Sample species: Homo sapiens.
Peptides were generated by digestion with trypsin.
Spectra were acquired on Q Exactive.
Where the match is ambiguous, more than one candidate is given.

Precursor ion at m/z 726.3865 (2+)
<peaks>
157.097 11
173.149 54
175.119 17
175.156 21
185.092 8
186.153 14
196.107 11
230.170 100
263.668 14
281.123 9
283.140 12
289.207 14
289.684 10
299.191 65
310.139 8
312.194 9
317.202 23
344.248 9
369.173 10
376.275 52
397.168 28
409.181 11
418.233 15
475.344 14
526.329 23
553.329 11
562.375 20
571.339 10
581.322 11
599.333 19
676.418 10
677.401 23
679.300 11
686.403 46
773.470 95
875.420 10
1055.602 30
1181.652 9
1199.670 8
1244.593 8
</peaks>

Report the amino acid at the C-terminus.
Lysine, K.

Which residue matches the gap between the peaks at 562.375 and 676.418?
The gap comes to 114.043. The residue that fits is asparagine (N), residue mass 114.043.

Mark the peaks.
376.28 -> y1 +K(tmt) | 475.34 -> y2 +V | 562.38 -> y3 +S | 676.42 -> y4 +N | 773.47 -> y5 +P | 1055.60 -> y8 +PGQ | 397.17 -> b1 +(tmt)-S(ph) | 679.30 -> b4 +PGQ | 581.32 -> b4-H3PO4 | 369.17 -> a1 | 677.40 -> prec-H3PO4++ | 283.14 -> internal-PGQ | 230.17 -> whole tag

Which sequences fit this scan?
(tmt)-S(ph)PGQPNSVK(tmt) - very high

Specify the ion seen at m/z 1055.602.
The peak at m/z 1055.602 belongs to y8, i.e. the last 8 residues (PGQPNSVK), charge 1+.

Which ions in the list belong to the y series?
y1, y2, y3, y4, y5 and y8.